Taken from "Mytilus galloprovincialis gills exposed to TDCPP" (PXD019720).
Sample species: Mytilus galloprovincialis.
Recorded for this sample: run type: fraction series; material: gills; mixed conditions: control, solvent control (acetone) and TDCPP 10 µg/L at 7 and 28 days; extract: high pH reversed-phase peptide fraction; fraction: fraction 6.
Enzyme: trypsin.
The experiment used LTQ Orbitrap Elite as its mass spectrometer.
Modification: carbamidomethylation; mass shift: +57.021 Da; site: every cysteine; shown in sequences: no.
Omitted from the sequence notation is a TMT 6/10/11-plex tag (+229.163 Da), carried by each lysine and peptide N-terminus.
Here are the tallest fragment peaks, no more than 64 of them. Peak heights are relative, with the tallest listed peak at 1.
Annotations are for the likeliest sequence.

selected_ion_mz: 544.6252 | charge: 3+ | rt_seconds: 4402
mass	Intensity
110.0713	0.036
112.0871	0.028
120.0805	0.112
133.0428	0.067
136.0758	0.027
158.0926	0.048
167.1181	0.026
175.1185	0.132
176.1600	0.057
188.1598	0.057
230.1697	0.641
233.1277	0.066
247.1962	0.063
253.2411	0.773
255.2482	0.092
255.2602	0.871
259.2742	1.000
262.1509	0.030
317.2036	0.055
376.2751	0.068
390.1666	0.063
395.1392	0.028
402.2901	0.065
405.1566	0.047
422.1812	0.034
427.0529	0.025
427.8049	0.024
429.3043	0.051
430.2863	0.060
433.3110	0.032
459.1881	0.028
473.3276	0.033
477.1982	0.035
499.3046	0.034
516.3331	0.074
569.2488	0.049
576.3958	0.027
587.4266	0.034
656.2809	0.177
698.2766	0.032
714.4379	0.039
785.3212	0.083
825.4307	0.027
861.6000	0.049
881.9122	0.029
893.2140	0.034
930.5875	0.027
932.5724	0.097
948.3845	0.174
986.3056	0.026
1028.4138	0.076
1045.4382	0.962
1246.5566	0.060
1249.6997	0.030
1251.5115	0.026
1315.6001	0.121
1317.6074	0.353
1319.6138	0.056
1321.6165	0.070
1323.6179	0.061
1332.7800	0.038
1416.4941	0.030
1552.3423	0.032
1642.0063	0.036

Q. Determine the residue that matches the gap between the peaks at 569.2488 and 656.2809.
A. The match is serine (S): gap 87.0321, residue mass 87.0320.

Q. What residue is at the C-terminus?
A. R, that is, arginine.

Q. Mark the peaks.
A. 175.12: y1+ +R; 262.15: y2+ +S; 422.18: y3+ +C; 569.25: y4+ +F; 656.28: y5+ +S; 785.32: y6+ +E; 948.38: y7+ +Y; 1045.44: y8+ +P; 587.43: b1+ +K; 158.09: y1-NH3+; 405.16: y3-NH3+; 1028.41: y8-NH3+; 390.17: int(PYE); 395.14: int(SFC); 477.20: int(PYES); 112.09: immonium R-NH3; 120.08: immonium F; 133.04: immonium C(cam); 136.08: immonium Y; 230.17: tag ion

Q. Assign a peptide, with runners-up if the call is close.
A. KPYESFCSR
Chance of being right: 0.99

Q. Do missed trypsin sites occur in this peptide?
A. No.

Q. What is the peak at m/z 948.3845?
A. The identity of the m/z 948.3845 peak is y7+: the last 7 residues (YESFCSR), charge 1+.

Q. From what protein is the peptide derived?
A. Cytochrome c oxidase assembly factor 6 (MGAL_10B063698, A0A8B6BWF7), residues 49 to 57.

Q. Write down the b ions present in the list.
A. b1.